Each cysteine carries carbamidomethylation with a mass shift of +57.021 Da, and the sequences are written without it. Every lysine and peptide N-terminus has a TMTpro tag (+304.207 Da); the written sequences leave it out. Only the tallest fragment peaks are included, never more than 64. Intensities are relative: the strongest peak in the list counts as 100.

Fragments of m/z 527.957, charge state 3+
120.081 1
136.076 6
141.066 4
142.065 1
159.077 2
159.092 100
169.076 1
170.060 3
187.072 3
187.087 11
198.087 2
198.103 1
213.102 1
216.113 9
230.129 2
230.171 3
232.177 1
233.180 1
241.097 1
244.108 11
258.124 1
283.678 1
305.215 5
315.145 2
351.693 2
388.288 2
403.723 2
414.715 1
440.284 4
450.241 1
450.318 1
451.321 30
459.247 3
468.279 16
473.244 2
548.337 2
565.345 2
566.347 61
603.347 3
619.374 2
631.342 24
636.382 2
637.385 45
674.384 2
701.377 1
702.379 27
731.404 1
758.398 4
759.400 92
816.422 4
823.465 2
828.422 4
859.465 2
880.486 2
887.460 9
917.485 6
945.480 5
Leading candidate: YYAGWADK
Estimated confidence: very high
Modified residues: only the fixed ones
Elemental formula: C63[13C]14H110N12[15N]4O19
Intensity explained: 87%
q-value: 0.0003
Identified fragments:
120.081 1 ?
136.076 6 imm. Y
141.066 4 ?
142.065 1 ?
159.077 2 int. AD-CO
159.092 100 imm. W
169.076 1 ?
170.060 3 ?
187.072 3 int. AD
187.087 11 ?
198.087 2 ?
198.103 1 ?
213.102 1 ?
216.113 9 int. GW-CO
230.129 2 int. WA-CO
230.171 3 ?
232.177 1 ?
233.180 1 ?
241.097 1 ?
244.108 11 int. GW
258.124 1 int. WA
283.678 1 y2^2+
305.215 5 intact tag
315.145 2 int. AGW
351.693 2 ?
388.288 2 ?
403.723 2 y4-NH3^2+
414.715 1 ?
440.284 4 a1
450.241 1 ?
450.318 1 ?
451.321 30 y1
459.247 3 ?
468.279 16 b1
473.244 2 ?
548.337 2 y2-H2O
565.345 2 ?
566.347 61 y2
603.347 3 a2
619.374 2 y3-H2O
631.342 24 b2
636.382 2 ?
637.385 45 y3
674.384 2 a3
701.377 1 ?
702.379 27 b3
731.404 1 a4
758.398 4 ?
759.400 92 b4
816.422 4 ?
823.465 2 y4
828.422 4 ?
859.465 2 ?
880.486 2 y5
887.460 9 ?
917.485 6 a5
945.480 5 b5

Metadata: The material is from Mus musculus. The proteins had been digested by trypsin. Precursors were fragmented using HCD.